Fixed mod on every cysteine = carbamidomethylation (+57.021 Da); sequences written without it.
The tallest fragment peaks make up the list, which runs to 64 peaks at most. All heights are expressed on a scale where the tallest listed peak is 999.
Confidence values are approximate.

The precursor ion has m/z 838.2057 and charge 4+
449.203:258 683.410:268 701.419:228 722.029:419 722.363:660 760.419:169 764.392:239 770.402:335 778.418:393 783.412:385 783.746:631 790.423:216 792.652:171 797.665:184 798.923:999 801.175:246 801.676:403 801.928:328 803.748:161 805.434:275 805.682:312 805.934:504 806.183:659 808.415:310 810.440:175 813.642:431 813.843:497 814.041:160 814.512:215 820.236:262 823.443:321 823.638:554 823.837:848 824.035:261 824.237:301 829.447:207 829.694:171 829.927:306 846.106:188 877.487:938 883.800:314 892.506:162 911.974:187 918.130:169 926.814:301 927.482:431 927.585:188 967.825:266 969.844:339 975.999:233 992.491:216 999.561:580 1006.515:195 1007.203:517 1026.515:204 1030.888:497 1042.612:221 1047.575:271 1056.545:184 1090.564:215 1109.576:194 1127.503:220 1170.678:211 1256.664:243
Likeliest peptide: KLPRFLEDEQPKDPEQTKQDLIEKIAQL
Probability correct: 99%
Lower-ranked matches: none in contention
Modified residues: none; Molecular formula: C149H245N39O48; Calculated monoisotopic mass: 3348.7929 Da; Error: +0.2 ppm; Explained intensity: 37%; Backbone bonds with an ion: 15 of 27; From protein: Uncharacterized protein (CHLRE_06g278195v5, A8J906); Protein positions: 78-105
Annotated peaks:
683.41: y6-H2O
701.42: y6
798.92: b13^2
806.18: y27^4
808.42: b20^3
846.11: b21^3
877.49: y15^2
883.80: b22^3
911.97: b15^2
926.81: b23^3
927.59: y8
976.00: b16^2
999.56: b8
1007.20: b25^3
1026.52: b17^2
1030.89: b26^3
1042.61: y9
1047.58: y18^2
1090.56: b18^2
1170.68: y10
1256.66: b10

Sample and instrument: The sample analysed here came from Chlamydomonas reinhardtii. The protease used was chymotrypsin. Instrument: Orbitrap Fusion Lumos, CID.